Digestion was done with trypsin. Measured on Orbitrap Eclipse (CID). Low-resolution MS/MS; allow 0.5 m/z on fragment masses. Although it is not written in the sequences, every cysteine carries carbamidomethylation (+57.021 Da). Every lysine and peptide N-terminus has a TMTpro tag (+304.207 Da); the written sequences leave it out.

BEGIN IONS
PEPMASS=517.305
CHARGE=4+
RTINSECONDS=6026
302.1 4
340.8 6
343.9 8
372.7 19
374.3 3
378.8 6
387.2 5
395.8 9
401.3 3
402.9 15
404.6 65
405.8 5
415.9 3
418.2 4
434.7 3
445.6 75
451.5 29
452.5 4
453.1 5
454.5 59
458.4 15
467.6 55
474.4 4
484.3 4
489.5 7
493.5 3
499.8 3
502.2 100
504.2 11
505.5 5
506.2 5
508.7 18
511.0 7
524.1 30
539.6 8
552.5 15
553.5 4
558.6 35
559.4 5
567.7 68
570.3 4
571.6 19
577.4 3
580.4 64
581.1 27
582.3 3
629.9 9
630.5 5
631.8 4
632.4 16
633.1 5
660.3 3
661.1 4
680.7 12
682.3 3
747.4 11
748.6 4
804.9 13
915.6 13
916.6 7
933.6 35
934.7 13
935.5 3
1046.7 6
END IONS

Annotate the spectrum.
402.9 → b5 2+
404.6 → b1
405.8 → b1 isotope
451.5 → y1
452.5 → y1 isotope
454.5 → y5 2+
458.4 → b6-H2O 2+
467.6 → b6 2+
489.5 → a2
511.0 → y6 2+
524.1 → b7 2+
552.5 → y2
553.5 → y2 isotope
567.7 → y7 2+
571.6 → b8-H2O 2+
580.4 → b8 2+
629.9 → b9 2+
632.4 → b3
680.7 → y3
747.4 → b4
915.6 → b6-H2O
916.6 → b6-H2O isotope
933.6 → b6
934.7 → b6 isotope
1046.7 → b7

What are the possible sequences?
VLDDGELLVQQTK, probability 99%

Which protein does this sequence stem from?
Vesicle-fusing ATPase (Nsf, P46460), residues 517 to 529.

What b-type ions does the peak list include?
b1, b3, b4, b5, b6, b7, b8 and b9.